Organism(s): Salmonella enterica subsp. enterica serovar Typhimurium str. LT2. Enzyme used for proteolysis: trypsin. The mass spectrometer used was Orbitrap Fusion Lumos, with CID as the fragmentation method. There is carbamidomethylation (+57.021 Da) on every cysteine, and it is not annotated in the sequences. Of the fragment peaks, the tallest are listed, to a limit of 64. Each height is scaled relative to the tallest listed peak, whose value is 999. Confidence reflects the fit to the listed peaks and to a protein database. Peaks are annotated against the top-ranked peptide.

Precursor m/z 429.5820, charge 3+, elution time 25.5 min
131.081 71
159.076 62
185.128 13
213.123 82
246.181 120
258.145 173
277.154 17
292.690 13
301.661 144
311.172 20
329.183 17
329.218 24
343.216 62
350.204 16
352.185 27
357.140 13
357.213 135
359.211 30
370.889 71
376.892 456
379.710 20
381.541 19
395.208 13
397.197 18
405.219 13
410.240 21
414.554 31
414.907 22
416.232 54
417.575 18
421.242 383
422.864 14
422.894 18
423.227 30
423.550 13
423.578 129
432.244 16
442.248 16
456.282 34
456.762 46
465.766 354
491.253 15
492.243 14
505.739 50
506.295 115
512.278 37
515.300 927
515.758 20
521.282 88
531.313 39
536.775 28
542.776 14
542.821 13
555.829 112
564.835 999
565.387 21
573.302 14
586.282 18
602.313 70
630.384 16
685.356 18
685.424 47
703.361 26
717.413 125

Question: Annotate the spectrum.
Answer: 131.081 -> a2, 159.076 -> b2, 246.181 -> y2, 258.145 -> b3, 292.690 -> b6++, 301.661 -> y6++, 329.218 -> a4, 343.216 -> b7++, 352.185 -> y7++, 357.140 -> int. PSGD, 357.213 -> b4, 376.892 -> y11+++, 416.232 -> y8++, 423.578 -> parent-H2O+++, 456.282 -> b5, 456.762 -> y9-H2O++, 465.766 -> y9++, 506.295 -> y10-H2O++, 512.278 -> b11-H2O++, 515.300 -> y10++, 521.282 -> b11++, 555.829 -> y11-H2O++, 564.835 -> y11++, 602.313 -> y6, 685.356 -> y7-H2O, 685.424 -> b7, 703.361 -> y7

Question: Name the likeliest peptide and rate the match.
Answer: SAVVVKTPSGDVK
Posterior probability: 0.99